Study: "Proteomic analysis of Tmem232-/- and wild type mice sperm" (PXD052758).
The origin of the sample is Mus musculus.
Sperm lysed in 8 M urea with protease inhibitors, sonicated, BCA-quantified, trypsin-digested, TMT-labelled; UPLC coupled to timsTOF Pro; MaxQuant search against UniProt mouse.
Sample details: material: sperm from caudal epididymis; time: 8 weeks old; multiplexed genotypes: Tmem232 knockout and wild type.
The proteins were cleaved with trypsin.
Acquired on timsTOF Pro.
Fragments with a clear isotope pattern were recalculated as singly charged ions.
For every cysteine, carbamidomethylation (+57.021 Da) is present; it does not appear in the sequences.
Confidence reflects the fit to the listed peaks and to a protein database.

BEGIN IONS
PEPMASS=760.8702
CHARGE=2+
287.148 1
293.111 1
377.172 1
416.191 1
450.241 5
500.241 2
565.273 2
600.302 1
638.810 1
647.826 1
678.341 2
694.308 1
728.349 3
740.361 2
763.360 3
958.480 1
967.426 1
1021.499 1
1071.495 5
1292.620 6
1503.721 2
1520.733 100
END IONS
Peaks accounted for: 450.241: y3 +FQR | 565.273: y4 +D | 694.308: y5 +E | 1021.499: y8 +VEV | 1292.620: y10 +RD | 500.241: b4 | 728.349: b6 +VE | 1071.495: b9 +VED | 1520.733: prec
Match: LDRDVEVEDFQR
Assignment confidence: 99%
Alternatives: nothing close
Modifications: none | Calculated mass: 1519.7267 Da | Precursor error: -0.6 ppm | Share of listed intensity explained: 86% | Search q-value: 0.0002 | Source protein: Laminin subunit alpha-4 (Lama4, P97927) | Protein positions: 1374-1385 | Neutral mass: 1519.726 Da | Residues whose order the peaks leave open: L1-D2, R3-D4, V5-E6, F10-R12